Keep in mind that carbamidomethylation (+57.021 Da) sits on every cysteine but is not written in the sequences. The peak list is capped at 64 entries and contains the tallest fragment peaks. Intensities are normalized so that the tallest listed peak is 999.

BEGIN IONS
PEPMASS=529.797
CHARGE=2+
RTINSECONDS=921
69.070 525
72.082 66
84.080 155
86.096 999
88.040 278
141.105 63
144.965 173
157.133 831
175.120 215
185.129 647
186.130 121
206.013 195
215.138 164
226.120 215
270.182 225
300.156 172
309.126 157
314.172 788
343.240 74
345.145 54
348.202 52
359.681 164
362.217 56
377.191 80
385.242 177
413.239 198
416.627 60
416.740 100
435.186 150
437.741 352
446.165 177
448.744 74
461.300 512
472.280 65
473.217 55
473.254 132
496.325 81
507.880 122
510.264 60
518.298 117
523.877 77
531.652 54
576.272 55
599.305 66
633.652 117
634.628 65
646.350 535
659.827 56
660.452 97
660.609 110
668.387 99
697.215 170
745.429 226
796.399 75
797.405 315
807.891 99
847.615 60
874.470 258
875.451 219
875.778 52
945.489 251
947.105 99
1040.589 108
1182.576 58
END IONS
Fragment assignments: 646.350 (y6), 745.429 (y7 +V), 874.470 (y8 +E), 437.741 (y8(2+)), 945.489 (y9 +A), 473.254 (y9(2+)), 185.129 (b2 +IA), 314.172 (b3 +E), 413.239 (b4 +V), 599.305 (b6 +AD), 157.133 (a2), 300.156 (internal-AEV), 72.082 (immonium V), 84.080 (immonium K-17), 86.096 (immonium L/I), 88.040 (immonium D), 186.130 (b2 isotope)
Best match: IAEVADAKNK (probable)
Mods: none; Formula: C45H79N13O16; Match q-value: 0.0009

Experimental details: Protease used: trypsin. The technique used to fragment the peptides was CID.